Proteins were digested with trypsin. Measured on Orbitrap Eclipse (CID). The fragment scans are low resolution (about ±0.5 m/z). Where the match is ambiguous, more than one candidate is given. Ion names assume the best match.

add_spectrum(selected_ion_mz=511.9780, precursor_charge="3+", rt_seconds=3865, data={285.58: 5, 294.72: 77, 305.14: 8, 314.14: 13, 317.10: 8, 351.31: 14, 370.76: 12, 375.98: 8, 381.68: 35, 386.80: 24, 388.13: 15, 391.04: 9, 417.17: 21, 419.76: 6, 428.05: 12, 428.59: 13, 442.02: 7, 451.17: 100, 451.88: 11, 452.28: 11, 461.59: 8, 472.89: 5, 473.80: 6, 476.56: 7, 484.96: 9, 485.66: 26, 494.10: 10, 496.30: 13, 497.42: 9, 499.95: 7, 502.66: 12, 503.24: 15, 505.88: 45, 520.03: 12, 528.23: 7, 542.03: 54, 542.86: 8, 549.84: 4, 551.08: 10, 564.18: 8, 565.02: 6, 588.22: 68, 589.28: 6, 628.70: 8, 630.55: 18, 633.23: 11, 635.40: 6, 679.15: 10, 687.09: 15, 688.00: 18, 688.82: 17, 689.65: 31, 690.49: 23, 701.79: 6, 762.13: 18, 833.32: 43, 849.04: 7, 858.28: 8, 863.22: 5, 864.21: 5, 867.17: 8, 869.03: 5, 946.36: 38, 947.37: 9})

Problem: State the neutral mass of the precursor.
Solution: 1532.912 Da, i.e. (m/z − 1.00728) × 3.

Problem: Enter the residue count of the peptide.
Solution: Length: 8 residues.

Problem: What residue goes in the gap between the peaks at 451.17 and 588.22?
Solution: Gap of 137.05 observed, consistent with residue mass 137.06 for histidine (H).

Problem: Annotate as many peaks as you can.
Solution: 294.72 [y2^2+]; 351.31 [y3^2+]; 381.68 [b4^2+ or y7^3+]; 386.80 [y4^2+]; 417.17 [b5^2+]; 451.17 [y1]; 473.80 [b6^2+]; 505.88 [p-H2O^3+]; 520.03 [b2]; 542.03 [b7^2+]; 588.22 [y2]; 589.28 [y2 iso1]; 633.23 [b3]; 833.32 [b5]; 946.36 [b6]; 947.37 [b6 iso1]

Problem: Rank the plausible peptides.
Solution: (tmtpro)-SQIEAIHK(tmtpro)
How sure: 99%